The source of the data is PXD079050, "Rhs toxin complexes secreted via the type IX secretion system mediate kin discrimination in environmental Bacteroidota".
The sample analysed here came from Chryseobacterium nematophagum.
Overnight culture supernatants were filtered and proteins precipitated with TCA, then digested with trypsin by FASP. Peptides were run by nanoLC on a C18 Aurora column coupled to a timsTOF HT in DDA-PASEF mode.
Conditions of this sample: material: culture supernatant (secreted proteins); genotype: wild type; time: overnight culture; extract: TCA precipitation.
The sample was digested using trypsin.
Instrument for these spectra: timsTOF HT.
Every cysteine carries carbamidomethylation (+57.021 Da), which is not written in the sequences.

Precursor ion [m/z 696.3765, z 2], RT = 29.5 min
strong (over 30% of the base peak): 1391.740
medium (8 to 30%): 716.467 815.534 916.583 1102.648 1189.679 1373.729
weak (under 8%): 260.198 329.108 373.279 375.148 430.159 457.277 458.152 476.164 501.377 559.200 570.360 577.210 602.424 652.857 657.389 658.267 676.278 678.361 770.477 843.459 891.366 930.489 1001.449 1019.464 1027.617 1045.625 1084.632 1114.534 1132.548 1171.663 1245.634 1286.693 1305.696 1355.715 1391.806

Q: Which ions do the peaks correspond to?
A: y2 +LK 260.198; y3 +I 373.279; y4 +K 501.377; y5 +T 602.424; y6 +N 716.467; y7 +V 815.534; y8 +T 916.583; y9 +E 1045.625; y10 +G 1102.648; y11 +S 1189.679; y12(2+) +D 652.857; b5 476.164; b6 +T 577.210; b7 +V 676.278; b9 +NT 891.366; b10 +K 1019.464; b11 +I 1132.548; b12 +L 1245.634; y9-18 1027.617; y10-18 1084.632; y11-18 1171.663; y12-18 1286.693; b4-18 329.108; b5-18 458.152; b6-18 559.200; b7-18 658.267; b10-18 1001.449; b11-18 1114.534; p 1391.740; SGET internal 375.148; NTKI internal 457.277

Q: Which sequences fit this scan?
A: SDSGETVNTKILK, probability 0.99

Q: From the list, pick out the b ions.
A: b5, b6, b7, b9, b10, b11 and b12.

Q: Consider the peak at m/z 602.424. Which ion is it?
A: The annotation at m/z 602.424 is y5, which stands for the last 5 residues (TKILK), charge 1+.

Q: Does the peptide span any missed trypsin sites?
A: 1 skipped, after K10.

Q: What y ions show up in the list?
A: y2, y3, y4, y5, y6, y7, y8, y9, y10, y11 and y12.